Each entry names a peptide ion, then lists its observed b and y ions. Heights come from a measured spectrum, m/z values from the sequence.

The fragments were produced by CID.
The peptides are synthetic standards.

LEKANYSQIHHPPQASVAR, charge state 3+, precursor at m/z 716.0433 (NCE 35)
pk 243.134 21 b2
pk 246.156 4 y2
pk 252.150 2 y5++
pk 316.180 7 y6++
pk 345.224 5 y3
pk 360.190 1 b6++
pk 364.706 54 y7++
pk 371.229 28 b3
pk 413.233 356 y8++
pk 432.257 13 y4
pk 442.266 78 b4
pk 467.735 8 b8++
pk 481.762 174 y9++
pk 503.294 39 y5
pk 524.277 5 b9++
pk 550.291 57 y10++
pk 556.309 35 b5
pk 592.807 49 b10++
pk 606.833 43 y11++
pk 631.352 56 y6
pk 661.336 377 b11++
pk 670.863 25 y12++
pk 709.862 9 b12++
pk 719.372 6 b6
pk 728.405 105 y7
pk 758.389 3 b13++
pk 795.910 190 y14++
pk 806.404 14 b7
pk 822.418 13 b14++
pk 825.458 1000 y8
pk 852.932 530 y15++
pk 888.450 893 y16++
pk 901.453 5 b16++
pk 934.463 28 b8
pk 952.498 365 y17++
pk 962.517 138 y9
pk 986.505 41 b18++
pk 1017.019 11 y18++
pk 1047.547 42 b9
pk 1099.576 30 y10
pk 1184.606 118 b10
pk 1212.660 4 y11
pk 1321.665 84 b11
pk 1340.718 1 y12
pk 1427.750 2 y13
pk 1515.770 1 b13

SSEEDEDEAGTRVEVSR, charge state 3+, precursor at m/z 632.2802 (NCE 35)
pk 181.113 3 y3++
pk 262.151 10 y2
pk 295.169 9 y5++
pk 304.114 43 b3
pk 361.219 34 y3
pk 373.219 67 y6++
pk 423.743 33 y7++
pk 433.157 58 b4
pk 452.254 168 y8++
pk 487.773 241 y9++
pk 490.262 68 y4
pk 548.183 87 b5
pk 552.294 223 y10++
pk 589.330 137 y5
pk 609.807 466 y11++
pk 653.755 31 b12++
pk 674.329 343 y12++
pk 677.226 45 b6
pk 703.289 18 b13++
pk 731.842 869 y13++
pk 745.432 15 y6
pk 767.811 33 b14++
pk 792.253 89 b7
pk 796.363 1000 y14++
pk 817.345 9 b15++
pk 846.479 13 y7
pk 860.861 962 b16++
pk 860.885 962 y15++
pk 903.501 16 y8
pk 904.401 47 y16++
pk 921.296 16 b8
pk 974.538 14 y9
pk 992.333 32 b9
pk 1049.354 9 b10
pk 1103.580 2 y10
pk 1150.402 2 b11
pk 1218.607 2 y11
pk 1347.650 1 y12

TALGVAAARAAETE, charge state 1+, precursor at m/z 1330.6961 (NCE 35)
pk 442.266 5 b5
pk 449.188 3 y4
pk 513.303 14 b6
pk 520.225 6 y5
pk 584.340 27 b7
pk 655.377 27 b8
pk 676.326 51 y6
pk 747.363 48 y7
pk 811.478 273 b9
pk 818.400 63 y8
pk 882.516 66 b10
pk 889.437 54 y9
pk 953.553 116 b11
pk 988.506 52 y10
pk 1045.527 113 y11
pk 1082.595 1000 b12
pk 1158.611 105 y12
pk 1183.643 241 b13
pk 1229.648 69 y13

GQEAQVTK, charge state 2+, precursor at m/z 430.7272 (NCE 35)
pk 147.113 202 y1
pk 186.087 411 b2
pk 238.147 14 y4++
pk 248.160 230 y2
pk 273.666 23 y5++
pk 315.130 328 b3
pk 338.187 46 y6++
pk 347.229 238 y3
pk 386.167 300 b4
pk 402.217 497 y7++
pk 475.287 92 y4
pk 514.226 140 b5
pk 613.294 80 b6
pk 675.367 1000 y6
pk 714.342 261 b7

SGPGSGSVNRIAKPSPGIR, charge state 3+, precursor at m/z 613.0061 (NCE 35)
pk 175.119 8 y1
pk 242.114 21 b3
pk 288.203 5 y2
pk 299.135 27 b4
pk 313.685 73 y6++
pk 345.224 10 y3
pk 377.732 69 y7++
pk 386.167 41 b5
pk 413.251 23 y8++
pk 442.277 99 y4
pk 443.188 33 b6
pk 450.220 30 b10++
pk 506.762 57 b11++
pk 529.309 50 y5
pk 530.221 30 b7
pk 542.281 83 b12++
pk 547.843 41 y10++
pk 604.865 216 y11++
pk 626.362 1000 y6
pk 629.289 5 b8
pk 654.399 147 y12++
pk 654.855 147 b14++
pk 697.915 225 y13++
pk 698.371 225 b15++
pk 726.426 848 y14++
pk 743.332 14 b9
pk 754.457 130 y7
pk 769.942 326 y15++
pk 775.408 14 b17++
pk 798.452 631 y16++
pk 825.494 157 y8
pk 831.950 39 b18++
pk 846.979 248 y17++
pk 875.490 21 y18++
pk 899.433 25 b10
pk 938.578 15 y9
pk 1012.517 84 b11
pk 1083.554 223 b12
pk 1094.679 3 y10
pk 1211.649 30 b13

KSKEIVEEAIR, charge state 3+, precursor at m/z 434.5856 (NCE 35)
pk 144.605 1 y2++
pk 175.119 195 y1
pk 180.124 4 y3++
pk 216.134 37 b2
pk 237.140 3 b4++
pk 244.645 8 y4++
pk 288.203 146 y2
pk 293.682 31 b5++
pk 309.166 39 y5++
pk 343.216 257 b6++
pk 344.229 37 b3
pk 358.701 65 y6++
pk 359.240 435 y3
pk 407.737 110 b7++
pk 415.243 18 y7++
pk 472.258 58 b8++
pk 473.272 28 b4
pk 479.764 4 y8++
pk 488.283 680 y4
pk 507.777 24 b9++
pk 543.811 53 y9++
pk 586.356 90 b5
pk 587.327 663 y10++
pk 617.325 1000 y5
pk 685.424 92 b6
pk 716.394 122 y6
pk 814.467 13 b7
pk 829.478 35 y7
pk 943.509 1 b8
pk 958.520 48 y8
pk 1014.547 1 b9

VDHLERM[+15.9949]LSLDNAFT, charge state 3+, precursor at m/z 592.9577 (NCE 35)
pk 176.584 1 b3++
pk 215.103 3 b2
pk 233.126 2 b4++
pk 267.134 32 y2
pk 297.648 1 b5++
pk 338.171 2 y3
pk 352.162 19 b3
pk 375.698 7 b6++
pk 449.216 24 b7++
pk 452.214 6 y4
pk 465.246 15 b4
pk 505.758 67 b8++
pk 549.274 75 b9++
pk 567.241 14 y5
pk 592.292 1 y10++
pk 594.288 3 b5
pk 605.816 15 b10++
pk 656.814 1 y11++
pk 663.330 53 b11++
pk 680.325 3 y6
pk 713.356 1 y12++
pk 720.351 67 b12++
pk 750.389 19 b6
pk 755.870 787 b13++
pk 767.357 4 y7
pk 829.404 1000 b14++
pk 839.399 3 y14++
pk 880.441 1 y8
pk 897.425 3 b7
pk 1010.509 5 b8
pk 1027.476 1 y9
pk 1097.541 1 b9
pk 1210.625 2 b10
pk 1325.652 1 b11

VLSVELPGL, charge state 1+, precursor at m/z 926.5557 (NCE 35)
pk 286.176 97 y3
pk 300.192 3 b3
pk 399.260 120 y4
pk 528.303 242 y5
pk 627.371 34 y6
pk 641.387 1000 b6
pk 714.403 58 y7
pk 738.440 65 b7
pk 795.461 345 b8
pk 827.487 48 y8

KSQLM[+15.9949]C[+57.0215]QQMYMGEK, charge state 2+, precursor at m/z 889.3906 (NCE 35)
pk 276.155 25 y2
pk 333.177 217 y3
pk 344.193 18 b3
pk 457.277 53 b4
pk 464.217 271 y4
pk 576.254 41 b9++
pk 587.738 46 y9++
pk 604.312 47 b5
pk 627.281 251 y5
pk 661.256 31 y10++
pk 717.798 70 y11++
pk 723.306 41 b11++
pk 758.321 163 y6
pk 764.343 80 b6
pk 781.827 76 y12++
pk 825.343 1000 y13++
pk 1014.438 113 y8
pk 1020.460 68 b8
pk 1151.501 184 b9
pk 1174.469 233 y9
pk 1314.564 209 b10
pk 1321.504 303 y10
pk 1434.588 125 y11
pk 1445.604 164 b11
pk 1502.626 59 b12
pk 1562.647 31 y12
pk 1631.668 143 b13
pk 1649.679 149 y13

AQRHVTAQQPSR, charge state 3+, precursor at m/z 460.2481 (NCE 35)
pk 175.119 135 y1
pk 200.103 73 b2
pk 244.135 67 y4++
pk 247.135 123 b4++
pk 262.151 67 y2
pk 296.669 519 b5++
pk 347.193 523 b6++
pk 356.204 131 b3
pk 359.204 1000 y3
pk 382.712 967 b7++
pk 394.206 154 y7++
pk 443.741 358 y8++
pk 446.741 716 b8++
pk 487.262 506 y4
pk 493.263 670 b4
pk 510.770 837 b9++
pk 559.297 243 b10++
pk 590.321 77 y10++
pk 592.331 220 b5
pk 615.321 302 y5
pk 686.358 674 y6
pk 693.379 80 b6
pk 764.416 74 b7
pk 787.406 237 y7
pk 892.475 119 b8

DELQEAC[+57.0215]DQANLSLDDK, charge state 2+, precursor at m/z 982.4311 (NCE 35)
pk 358.161 61 b3
pk 377.167 190 y3
pk 486.219 57 b4
pk 490.251 238 y4
pk 502.256 10 y9++
pk 577.283 1000 y5
pk 615.262 213 b5
pk 675.304 13 y12++
pk 686.299 242 b6
pk 690.367 351 y6
pk 739.825 4 y13++
pk 804.410 837 y7
pk 846.330 166 b7
pk 875.447 440 y8
pk 924.918 20 y16++
pk 961.357 164 b8
pk 1003.505 174 y9
pk 1089.415 196 b9
pk 1118.532 441 y10
pk 1160.452 342 b10
pk 1274.495 169 b11
pk 1278.563 739 y11
pk 1349.600 685 y12
pk 1387.579 824 b12
pk 1474.611 174 b13
pk 1478.643 447 y13
pk 1587.696 154 b14
pk 1606.701 33 y14
pk 1702.722 72 b15
pk 1719.785 7 y15
pk 1817.749 55 b16

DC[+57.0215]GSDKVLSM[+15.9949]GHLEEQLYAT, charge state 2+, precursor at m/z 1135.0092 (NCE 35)
pk 333.086 3 b3
pk 354.166 5 y3
pk 420.118 11 b4
pk 467.250 5 y4
pk 535.145 42 b5
pk 555.234 6 b10++
pk 595.309 15 y5
pk 652.274 7 b12++
pk 654.300 3 y11++
pk 663.240 49 b6
pk 708.816 12 b13++
pk 724.351 12 y6
pk 754.359 10 y13++
pk 762.309 111 b7
pk 773.337 33 b14++
pk 837.859 31 b15++
pk 853.394 21 y7
pk 867.940 23 y15++
pk 875.393 182 b8
pk 901.888 233 b16++
pk 925.454 23 y16++
pk 958.430 391 b17++
pk 962.425 54 b9
pk 966.478 26 y8
pk 968.970 18 y17++
pk 997.480 57 y18++
pk 1039.962 669 b18++
pk 1075.480 1000 b19++
pk 1077.496 419 y19++
pk 1103.537 594 y9
pk 1109.460 79 b10

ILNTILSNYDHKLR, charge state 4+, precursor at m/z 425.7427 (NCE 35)
pk 175.119 3 y1
pk 185.124 1 y4+++
pk 223.466 2 y5+++
pk 227.175 45 b2
pk 277.182 47 y4++
pk 288.203 3 y2
pk 315.835 3 y7+++
pk 334.696 51 y5++
pk 341.218 16 b3
pk 344.846 72 y8+++
pk 382.540 281 y9+++
pk 416.298 53 y3
pk 420.235 1 y10+++
pk 442.266 270 b4
pk 453.917 6 y11+++
pk 471.589 3 b12+++
pk 473.249 71 y7++
pk 491.932 65 y12+++
pk 516.765 695 y8++
pk 529.626 35 y13+++
pk 553.357 12 y4
pk 555.350 149 b5
pk 573.307 1000 y9++
pk 629.849 26 y10++
pk 668.384 13 y5
pk 668.434 13 b6
pk 680.373 3 y11++
pk 737.394 1 y12++
pk 755.466 1 b7
pk 763.422 1 b13++
pk 831.447 1 y6
pk 869.509 1 b8
pk 945.490 1 y7